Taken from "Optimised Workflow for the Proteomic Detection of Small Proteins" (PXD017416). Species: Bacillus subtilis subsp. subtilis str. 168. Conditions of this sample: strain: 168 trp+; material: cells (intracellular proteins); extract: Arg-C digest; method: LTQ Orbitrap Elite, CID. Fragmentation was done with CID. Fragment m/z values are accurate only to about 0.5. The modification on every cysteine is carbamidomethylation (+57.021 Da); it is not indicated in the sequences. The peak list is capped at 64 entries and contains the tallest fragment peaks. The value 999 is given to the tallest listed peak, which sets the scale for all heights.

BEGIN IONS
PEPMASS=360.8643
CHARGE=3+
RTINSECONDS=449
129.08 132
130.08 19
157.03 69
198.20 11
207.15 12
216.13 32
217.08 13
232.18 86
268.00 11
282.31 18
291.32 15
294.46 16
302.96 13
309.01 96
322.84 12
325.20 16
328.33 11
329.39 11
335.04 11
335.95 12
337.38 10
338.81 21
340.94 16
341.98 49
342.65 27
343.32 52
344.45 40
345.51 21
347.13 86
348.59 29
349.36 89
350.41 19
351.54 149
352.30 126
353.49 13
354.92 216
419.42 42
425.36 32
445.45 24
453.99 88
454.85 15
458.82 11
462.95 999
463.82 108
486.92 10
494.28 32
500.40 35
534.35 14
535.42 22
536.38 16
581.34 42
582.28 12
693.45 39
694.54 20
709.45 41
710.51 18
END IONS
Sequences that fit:
#1 GVSKKSFDGR, very strong
Molecular formula: C46H77N15O15; Precursor error: -1.2 ppm; Intensity explained: 62%; Cleavages seen: 7 of 9; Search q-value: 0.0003; Protein's organism: Bacillus subtilis; Observed mass: 1079.571 Da
Peak labels: 462.95 [y8(2+)], 354.92 [precursor-H2O(3+)], 129.08 [a2], 309.01 [y8(3+)], 453.99 [b9(2+) or y8-H2O(2+)], 347.13 [y3], 232.18 [y2], 419.42 [y7(2+)], 581.34 [y5], 709.45 [y6], 500.40 [b5], 494.28 [y4], 216.13 [a3], 425.36 [b8(2+)], 710.51 [y6 isotope], 582.28 [y5 isotope]